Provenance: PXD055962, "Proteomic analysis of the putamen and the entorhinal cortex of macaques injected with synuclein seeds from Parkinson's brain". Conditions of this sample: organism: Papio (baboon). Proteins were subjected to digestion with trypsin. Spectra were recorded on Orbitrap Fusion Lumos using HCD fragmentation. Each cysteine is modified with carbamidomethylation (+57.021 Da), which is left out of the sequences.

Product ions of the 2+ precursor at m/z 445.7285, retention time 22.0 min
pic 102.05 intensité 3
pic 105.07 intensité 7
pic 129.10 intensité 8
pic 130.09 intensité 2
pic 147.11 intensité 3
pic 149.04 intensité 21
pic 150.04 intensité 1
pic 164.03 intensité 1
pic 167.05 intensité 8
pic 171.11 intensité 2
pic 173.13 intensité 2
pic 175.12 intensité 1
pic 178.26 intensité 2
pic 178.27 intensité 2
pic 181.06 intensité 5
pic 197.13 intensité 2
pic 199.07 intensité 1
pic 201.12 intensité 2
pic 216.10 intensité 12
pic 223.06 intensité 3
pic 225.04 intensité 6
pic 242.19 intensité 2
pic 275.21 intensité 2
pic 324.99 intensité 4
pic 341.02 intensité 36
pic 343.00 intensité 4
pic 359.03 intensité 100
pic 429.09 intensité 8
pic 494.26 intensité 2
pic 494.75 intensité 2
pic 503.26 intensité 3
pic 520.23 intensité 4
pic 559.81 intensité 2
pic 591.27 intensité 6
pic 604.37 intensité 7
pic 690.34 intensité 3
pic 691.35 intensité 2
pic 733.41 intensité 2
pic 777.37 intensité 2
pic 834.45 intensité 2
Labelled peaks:
ion	m/z
a2	173.13
y1	175.12
b2	201.12
y5	591.27
y6	690.34
Leading candidate: TVVQGCAR
Reliability: 90%
Runners-up: none in contention
Calculated mass: 889.4440 Da | Error: -1.7 ppm | Explained intensity: 5% | Observed mass: 889.442 Da